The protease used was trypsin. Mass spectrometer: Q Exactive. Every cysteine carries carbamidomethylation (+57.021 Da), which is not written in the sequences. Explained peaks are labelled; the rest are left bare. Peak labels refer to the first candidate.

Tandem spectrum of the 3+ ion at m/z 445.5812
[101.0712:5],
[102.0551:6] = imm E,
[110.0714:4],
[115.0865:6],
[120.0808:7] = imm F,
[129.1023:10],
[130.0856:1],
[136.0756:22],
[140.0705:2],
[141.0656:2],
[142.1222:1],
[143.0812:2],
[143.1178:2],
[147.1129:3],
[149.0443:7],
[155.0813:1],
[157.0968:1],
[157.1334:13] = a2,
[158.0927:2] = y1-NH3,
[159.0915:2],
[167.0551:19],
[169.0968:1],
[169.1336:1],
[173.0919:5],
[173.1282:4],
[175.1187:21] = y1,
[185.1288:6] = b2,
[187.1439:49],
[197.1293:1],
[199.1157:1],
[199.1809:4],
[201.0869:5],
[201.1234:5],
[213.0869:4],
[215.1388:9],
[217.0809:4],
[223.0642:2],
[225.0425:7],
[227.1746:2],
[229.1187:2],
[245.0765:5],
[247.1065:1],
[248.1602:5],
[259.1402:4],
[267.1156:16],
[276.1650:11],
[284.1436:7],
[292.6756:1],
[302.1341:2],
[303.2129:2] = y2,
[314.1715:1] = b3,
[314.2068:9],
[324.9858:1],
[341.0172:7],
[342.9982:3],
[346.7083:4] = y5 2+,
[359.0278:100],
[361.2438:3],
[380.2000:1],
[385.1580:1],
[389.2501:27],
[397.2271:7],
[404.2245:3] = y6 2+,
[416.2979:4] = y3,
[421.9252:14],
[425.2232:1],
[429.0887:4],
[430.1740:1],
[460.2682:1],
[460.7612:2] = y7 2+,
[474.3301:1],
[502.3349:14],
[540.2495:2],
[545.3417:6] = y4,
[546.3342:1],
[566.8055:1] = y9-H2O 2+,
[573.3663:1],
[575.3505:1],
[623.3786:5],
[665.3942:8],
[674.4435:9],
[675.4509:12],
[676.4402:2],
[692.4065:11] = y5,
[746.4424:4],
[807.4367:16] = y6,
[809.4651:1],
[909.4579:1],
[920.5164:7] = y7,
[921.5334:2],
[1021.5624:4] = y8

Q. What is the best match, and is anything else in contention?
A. LAETLDFEIKR
Reliability: 0.99